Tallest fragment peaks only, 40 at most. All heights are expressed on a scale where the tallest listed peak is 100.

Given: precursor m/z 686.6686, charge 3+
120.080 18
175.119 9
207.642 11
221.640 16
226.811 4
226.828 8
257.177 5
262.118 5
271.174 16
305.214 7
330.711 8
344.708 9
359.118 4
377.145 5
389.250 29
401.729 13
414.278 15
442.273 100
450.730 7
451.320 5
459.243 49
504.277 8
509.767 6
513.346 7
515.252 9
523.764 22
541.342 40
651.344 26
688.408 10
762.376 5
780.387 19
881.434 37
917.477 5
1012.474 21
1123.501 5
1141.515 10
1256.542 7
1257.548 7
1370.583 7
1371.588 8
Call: (tmtpro)-HVFNDEMTEFDLTR
Est. probability: 99%
Modifications: a TMTpro tag on the N-terminus
Monoisotopic mass: 2056.9849 Da
Error: -0.4 ppm
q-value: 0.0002
Neutral mass: 2056.984 Da
Residues whose order the peaks leave open: L12-T13
Fragment matches:
- 175.119: y_1
- 389.250: y_3
- 504.277: y_4
- 651.344: y_5
- 780.387: y_6
- 881.434: y_7
- 1012.474: y_8
- 1141.515: y_9
- 1256.542: y_10
- 1370.583: y_11
- 442.273: b_1
- 221.640: b_1++
- 541.342: b_2
- 271.174: b_2++
- 688.408: b_3
- 344.708: b_3++
- 401.729: b_4++
- 917.477: b_5
- 459.243: b_5++
- 523.764: b_6++
- 762.376: y_6-H2O
- 1123.501: y_9-H2O
- 450.730: b_5-NH3++
- 515.252: b_6-NH3++
- 414.278: a_1
- 513.346: a_2
- 262.118: internal FN
- 359.118: internal NDE
- 377.145: internal FND
- 120.080: imm. F
- 305.214: cleaved tag
- 1257.548: y_10 M+1
- 1371.588: y_11 M+1

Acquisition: Peptides were generated by digestion with trypsin. The instrument used was Orbitrap Fusion Lumos.